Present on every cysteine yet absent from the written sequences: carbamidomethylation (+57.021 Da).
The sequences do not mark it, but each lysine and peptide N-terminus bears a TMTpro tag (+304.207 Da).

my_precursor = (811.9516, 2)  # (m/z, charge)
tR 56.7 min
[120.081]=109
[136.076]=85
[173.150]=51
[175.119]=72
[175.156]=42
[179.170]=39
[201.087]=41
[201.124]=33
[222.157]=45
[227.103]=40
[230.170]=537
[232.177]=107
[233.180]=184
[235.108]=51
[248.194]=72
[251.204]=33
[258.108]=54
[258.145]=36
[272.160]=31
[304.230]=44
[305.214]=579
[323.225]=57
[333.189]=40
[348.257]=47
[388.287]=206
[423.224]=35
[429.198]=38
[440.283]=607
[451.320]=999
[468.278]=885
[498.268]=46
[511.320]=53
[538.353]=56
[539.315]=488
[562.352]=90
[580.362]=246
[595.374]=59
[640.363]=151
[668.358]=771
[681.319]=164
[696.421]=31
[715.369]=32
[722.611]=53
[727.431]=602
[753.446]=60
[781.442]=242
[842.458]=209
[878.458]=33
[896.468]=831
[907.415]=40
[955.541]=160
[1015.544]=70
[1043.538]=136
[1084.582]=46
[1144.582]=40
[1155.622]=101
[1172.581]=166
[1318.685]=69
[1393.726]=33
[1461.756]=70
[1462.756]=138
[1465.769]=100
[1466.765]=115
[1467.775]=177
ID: YAELDFEK
Confidence in the match: almost certain
Mods: only the fixed ones; Elemental formula: C63[13C]14H117N11[15N]4O22; Explained intensity: 72%; Bond coverage: 7 of 7; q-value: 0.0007; Protein match: Adhesion G protein-coupled receptor B1 (Adgrb1, C0HL12); Location: 1470-1477; Observed mass: 1621.889 Da
Labelled peaks:
[120.081]=109 F immonium
[136.076]=85 Y immonium
[173.150]=51 ?
[175.119]=72 ?
[175.156]=42 ?
[179.170]=39 ?
[201.087]=41 int AE
[201.124]=33 ?
[222.157]=45 ?
[227.103]=40 ?
[230.170]=537 ?
[232.177]=107 ?
[233.180]=184 ?
[235.108]=51 ?
[248.194]=72 ?
[251.204]=33 ?
[258.108]=54 ?
[258.145]=36 ?
[272.160]=31 ?
[304.230]=44 ?
[305.214]=579 whole tag
[323.225]=57 ?
[333.189]=40 ?
[348.257]=47 ?
[388.287]=206 ?
[423.224]=35 ?
[429.198]=38 int AELD
[440.283]=607 a1
[451.320]=999 y1
[468.278]=885 b1
[498.268]=46 ?
[511.320]=53 a2
[538.353]=56 ?
[539.315]=488 b2
[562.352]=90 y2-H2O
[580.362]=246 y2
[595.374]=59 ?
[640.363]=151 a3
[668.358]=771 b3
[681.319]=164 ?
[696.421]=31 ?
[715.369]=32 ?
[722.611]=53 ?
[727.431]=602 y3
[753.446]=60 a4
[781.442]=242 b4
[842.458]=209 y4
[878.458]=33 b5-H2O
[896.468]=831 b5
[907.415]=40 ?
[955.541]=160 y5
[1015.544]=70 a6
[1043.538]=136 b6
[1084.582]=46 y6
[1144.582]=40 a7
[1155.622]=101 y7
[1172.581]=166 b7
[1318.685]=69 ?
[1393.726]=33 ?
[1461.756]=70 ?
[1462.756]=138 ?
[1465.769]=100 ?
[1466.765]=115 ?
[1467.775]=177 ?

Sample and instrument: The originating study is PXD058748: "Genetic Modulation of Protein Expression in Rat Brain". Organism of origin: Rattus norvegicus. Conditions of this sample: material: whole brain. Peptides were generated by digestion with trypsin. Fragmentation was carried out by HCD, with Orbitrap Fusion as the instrument.